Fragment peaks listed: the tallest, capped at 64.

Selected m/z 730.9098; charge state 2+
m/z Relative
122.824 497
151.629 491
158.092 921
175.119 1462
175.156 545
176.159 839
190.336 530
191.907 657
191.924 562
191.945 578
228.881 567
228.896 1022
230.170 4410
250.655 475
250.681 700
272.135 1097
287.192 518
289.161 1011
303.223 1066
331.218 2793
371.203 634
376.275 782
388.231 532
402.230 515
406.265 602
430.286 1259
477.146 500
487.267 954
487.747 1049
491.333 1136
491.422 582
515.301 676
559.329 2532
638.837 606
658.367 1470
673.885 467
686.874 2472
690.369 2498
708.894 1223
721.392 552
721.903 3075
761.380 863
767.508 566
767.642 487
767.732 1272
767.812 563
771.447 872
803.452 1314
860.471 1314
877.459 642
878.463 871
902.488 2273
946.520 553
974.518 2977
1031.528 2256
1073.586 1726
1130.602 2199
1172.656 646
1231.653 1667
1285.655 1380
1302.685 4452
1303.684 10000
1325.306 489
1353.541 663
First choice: (+229.16)-TVEMLGNVVGGR
Match confidence: firm
Chemical formula: C59[13C]4H110N17[15N]O19S | Error: +2.1 ppm | Backbone bonds with an ion: 10 of 11 | Specificity: one end was not made by the enzyme
Peak assignments:
175.119,y1
289.161,y3
388.231,y4
658.367,y7
771.447,y8
902.488,y9
1031.528,y10
1130.602,y11
331.218,b1
430.286,b2
559.329,b3
690.369,b4
803.452,b5
860.471,b6
974.518,b7
1073.586,b8
1172.656,b9
158.092,y1-NH3
272.135,y3-NH3
371.203,y4-NH3
303.223,a1
946.520,a7
721.903,precursor-H2O^2
230.170,intact tag

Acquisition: This sample is of Lacticaseibacillus rhamnosus origin. The sample: strain: BS-Pro-8 (KCTC 15876BP); material: bacterial vesicles (extracellular vesicles and cell-derived vesicles, pooled); method: TMT 6-plex, nano-LC C18, Orbitrap Exploris 480; tmt channels: extracellular vesicles and cell-derived vesicles. The proteins had been digested by trypsin. Fragmentation method: HCD.